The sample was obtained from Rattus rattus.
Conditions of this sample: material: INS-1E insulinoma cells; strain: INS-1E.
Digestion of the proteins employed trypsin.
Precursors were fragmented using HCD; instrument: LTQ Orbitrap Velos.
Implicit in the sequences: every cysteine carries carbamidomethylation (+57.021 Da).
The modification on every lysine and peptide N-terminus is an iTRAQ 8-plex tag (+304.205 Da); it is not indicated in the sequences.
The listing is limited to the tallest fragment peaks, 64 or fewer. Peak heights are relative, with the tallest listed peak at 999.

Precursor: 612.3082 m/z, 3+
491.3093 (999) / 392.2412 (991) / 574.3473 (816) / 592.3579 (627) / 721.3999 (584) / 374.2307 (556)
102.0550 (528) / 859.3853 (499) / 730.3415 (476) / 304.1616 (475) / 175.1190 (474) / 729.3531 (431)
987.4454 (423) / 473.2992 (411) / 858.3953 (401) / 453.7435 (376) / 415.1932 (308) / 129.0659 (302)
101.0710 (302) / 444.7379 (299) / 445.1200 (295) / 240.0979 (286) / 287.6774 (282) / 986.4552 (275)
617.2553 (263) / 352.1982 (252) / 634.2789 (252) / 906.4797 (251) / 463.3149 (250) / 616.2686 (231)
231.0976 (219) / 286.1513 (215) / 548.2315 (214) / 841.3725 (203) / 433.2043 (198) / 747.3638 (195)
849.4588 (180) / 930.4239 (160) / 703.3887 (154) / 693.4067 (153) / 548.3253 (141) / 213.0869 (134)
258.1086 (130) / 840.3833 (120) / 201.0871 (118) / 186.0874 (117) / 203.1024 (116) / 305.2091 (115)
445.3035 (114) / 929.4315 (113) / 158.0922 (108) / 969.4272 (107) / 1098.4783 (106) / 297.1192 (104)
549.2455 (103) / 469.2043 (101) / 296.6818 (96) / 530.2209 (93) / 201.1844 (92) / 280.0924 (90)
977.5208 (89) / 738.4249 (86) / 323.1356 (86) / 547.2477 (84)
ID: SVTEQGAE[Dehydrated]LSNEER (0.75); alternatively SVTEQGAELS[Dehydrated]NEER (0.10)
The fragments leave the site open.
Protein: 14-3-3 protein zeta/delta (Ywhaz, P63102); Position in protein: 28-41
Assignments for the leading candidate:
m/z 101.0710: Q immonium
m/z 102.0550: E immonium
m/z 129.0659: GA internal
m/z 158.0922: y1-NH3+
m/z 175.1190: y1+
m/z 186.0874: QG internal
m/z 203.1024: TE-CO internal
m/z 213.0869: TE-H2O internal
m/z 231.0976: TE internal
m/z 240.0979: GAE[Dehydrated] internal
m/z 258.1086: EQ internal
m/z 286.1513: y2-H2O+
m/z 304.1616: y2+
m/z 305.2091: whole tag
m/z 392.2412: b1+
m/z 415.1932: y3-H2O+
m/z 433.2043: y3+
m/z 463.3149: a2+
m/z 473.2992: b2-H2O+
m/z 491.3093: b2+
m/z 530.2209: y4-NH3+
m/z 547.2477: y4+
m/z 549.2455: y10-NH3++
m/z 574.3473: b3-H2O+
m/z 592.3579: b3+
m/z 616.2686: y5-H2O+
m/z 617.2553: y5-NH3+
m/z 634.2789: y5+
m/z 693.4067: a4+
m/z 703.3887: b4-H2O+
m/z 721.3999: b4+
m/z 729.3531: y6-H2O+
m/z 730.3415: y6-NH3+
m/z 747.3638: y6+
m/z 840.3833: y7-H2O+
m/z 841.3725: y7-NH3+
m/z 849.4588: b5+
m/z 858.3953: y7+
m/z 906.4797: b6+
m/z 929.4315: y8+
m/z 969.4272: y9-NH3+
m/z 977.5208: b7+
m/z 986.4552: y9+